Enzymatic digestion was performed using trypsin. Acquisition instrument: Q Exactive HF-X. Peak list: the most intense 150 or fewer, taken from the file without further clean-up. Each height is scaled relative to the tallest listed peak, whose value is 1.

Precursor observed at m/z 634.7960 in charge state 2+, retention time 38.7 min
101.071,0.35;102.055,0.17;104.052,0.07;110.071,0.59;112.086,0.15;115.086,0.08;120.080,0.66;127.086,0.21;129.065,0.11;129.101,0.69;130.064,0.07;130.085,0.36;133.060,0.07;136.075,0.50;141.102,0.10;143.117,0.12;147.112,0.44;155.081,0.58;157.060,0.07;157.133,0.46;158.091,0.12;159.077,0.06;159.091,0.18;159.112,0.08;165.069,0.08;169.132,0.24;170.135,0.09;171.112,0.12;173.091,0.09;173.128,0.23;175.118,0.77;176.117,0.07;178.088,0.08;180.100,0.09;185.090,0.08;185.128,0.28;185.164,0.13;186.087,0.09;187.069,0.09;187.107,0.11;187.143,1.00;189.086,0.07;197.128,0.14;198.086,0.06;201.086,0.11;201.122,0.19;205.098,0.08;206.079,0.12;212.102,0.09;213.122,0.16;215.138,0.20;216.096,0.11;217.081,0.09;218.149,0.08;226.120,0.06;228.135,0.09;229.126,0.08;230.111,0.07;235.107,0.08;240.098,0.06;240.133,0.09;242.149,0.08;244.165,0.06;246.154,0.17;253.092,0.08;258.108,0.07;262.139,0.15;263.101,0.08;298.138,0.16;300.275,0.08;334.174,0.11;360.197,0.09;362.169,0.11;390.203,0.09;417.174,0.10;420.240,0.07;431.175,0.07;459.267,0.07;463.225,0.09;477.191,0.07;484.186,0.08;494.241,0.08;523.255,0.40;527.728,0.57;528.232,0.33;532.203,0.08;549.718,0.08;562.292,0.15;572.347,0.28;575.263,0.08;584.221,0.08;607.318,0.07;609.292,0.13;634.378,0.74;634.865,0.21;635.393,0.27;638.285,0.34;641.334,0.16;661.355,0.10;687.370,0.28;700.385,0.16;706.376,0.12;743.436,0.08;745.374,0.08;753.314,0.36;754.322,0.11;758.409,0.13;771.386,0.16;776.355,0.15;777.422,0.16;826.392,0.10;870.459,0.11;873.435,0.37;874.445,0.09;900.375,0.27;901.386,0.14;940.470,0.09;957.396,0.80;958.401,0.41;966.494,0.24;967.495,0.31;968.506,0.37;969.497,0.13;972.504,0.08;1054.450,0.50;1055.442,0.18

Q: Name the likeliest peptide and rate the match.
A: {"TIPGFDDYNAR": "99%"}

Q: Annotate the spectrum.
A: 187.143 [a2], 957.396 [y8], 175.118 [y1], 120.080 [imm. F], 527.728 [y9++], 1054.450 [y9], 136.075 [imm. Y], 958.401 [y8 13C], 523.255 [y4], 753.314 [y6], 638.285 [y5], 528.232 [y9++ 13C], 900.375 [y7], 215.138 [b2], 246.154 [y2], 112.086 [imm. R-NH3], 197.128 [b2-H2O], 901.386 [y7 13C], 158.091 [y1-NH3], 754.322 [y6 13C], 417.174 [int(PGFD)], 360.197 [y3], 532.203 [int(PGFDD)], 575.263 [y10-H2O++], 229.126 [y2-NH3]

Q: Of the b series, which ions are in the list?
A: b2.

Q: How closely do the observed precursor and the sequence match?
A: Since the calculated m/z is 634.7989, the error works out to -4.6 ppm.

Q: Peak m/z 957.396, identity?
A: Ion y8 is the peak at m/z 957.396: the last 8 residues (GFDDYNAR), charge 1+.

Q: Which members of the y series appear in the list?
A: y1, y2, y3, y4, y5, y6, y7, y8 and y9.